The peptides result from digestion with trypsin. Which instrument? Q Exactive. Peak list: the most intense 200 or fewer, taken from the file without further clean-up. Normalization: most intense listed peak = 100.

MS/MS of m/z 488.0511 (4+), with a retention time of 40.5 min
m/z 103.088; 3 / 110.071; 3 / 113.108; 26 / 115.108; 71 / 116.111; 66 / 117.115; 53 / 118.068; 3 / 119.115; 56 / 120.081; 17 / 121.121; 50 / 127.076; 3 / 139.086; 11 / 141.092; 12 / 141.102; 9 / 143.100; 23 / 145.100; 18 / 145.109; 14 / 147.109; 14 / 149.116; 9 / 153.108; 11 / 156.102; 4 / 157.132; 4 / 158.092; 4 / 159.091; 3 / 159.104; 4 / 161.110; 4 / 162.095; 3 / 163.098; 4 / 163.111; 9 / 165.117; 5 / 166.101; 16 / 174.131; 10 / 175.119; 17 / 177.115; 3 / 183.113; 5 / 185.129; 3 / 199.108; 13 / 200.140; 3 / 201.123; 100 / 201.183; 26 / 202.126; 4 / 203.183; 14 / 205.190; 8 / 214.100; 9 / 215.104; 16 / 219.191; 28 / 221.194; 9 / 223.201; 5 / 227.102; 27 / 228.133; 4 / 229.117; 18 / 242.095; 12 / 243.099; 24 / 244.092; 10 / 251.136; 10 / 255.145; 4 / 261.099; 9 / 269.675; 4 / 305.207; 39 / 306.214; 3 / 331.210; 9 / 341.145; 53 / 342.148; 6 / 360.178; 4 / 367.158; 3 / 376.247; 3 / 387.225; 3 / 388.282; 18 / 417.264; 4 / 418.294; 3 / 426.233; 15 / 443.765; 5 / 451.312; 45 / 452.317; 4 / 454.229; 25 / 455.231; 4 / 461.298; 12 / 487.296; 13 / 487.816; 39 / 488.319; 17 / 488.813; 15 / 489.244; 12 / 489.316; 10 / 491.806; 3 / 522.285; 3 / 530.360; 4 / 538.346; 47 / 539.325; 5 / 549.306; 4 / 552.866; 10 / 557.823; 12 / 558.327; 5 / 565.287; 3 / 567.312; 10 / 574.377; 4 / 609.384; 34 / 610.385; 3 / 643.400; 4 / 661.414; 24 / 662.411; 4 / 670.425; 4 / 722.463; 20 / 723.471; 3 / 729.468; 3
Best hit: DLK[iTRAQ8plex]PENLLLASK[iTRAQ8plex] 99%
Modified residues: an iTRAQ 8-plex tag on K3 and an iTRAQ 8-plex tag on K12 | Bond coverage: 7 of 11
Annotation: 113.108 reporter ion, 115.108 reporter ion, 116.111 reporter ion, 117.115 reporter ion, 119.115 reporter ion, 121.121 reporter ion, 201.123 a(2), 202.126 a(2) isotope, 229.117 b(2), 269.675 y(2)++, 331.210 b(3)++, 341.145 PEN internal, 342.148 PEN internal isotope, 451.312 y(1), 452.317 y(1) isotope, 454.229 PENL internal, 455.231 PENL internal isotope, 538.346 y(2), 549.306 b(7)-NH3++, 557.823 b(7)++, 558.327 b(7)++ isotope, 567.312 PENLL internal, 609.384 y(3), 610.385 y(3) isotope, 643.400 b(3)-H2O, 661.414 b(3), 662.411 b(3) isotope, 722.463 y(4), 723.471 y(4) isotope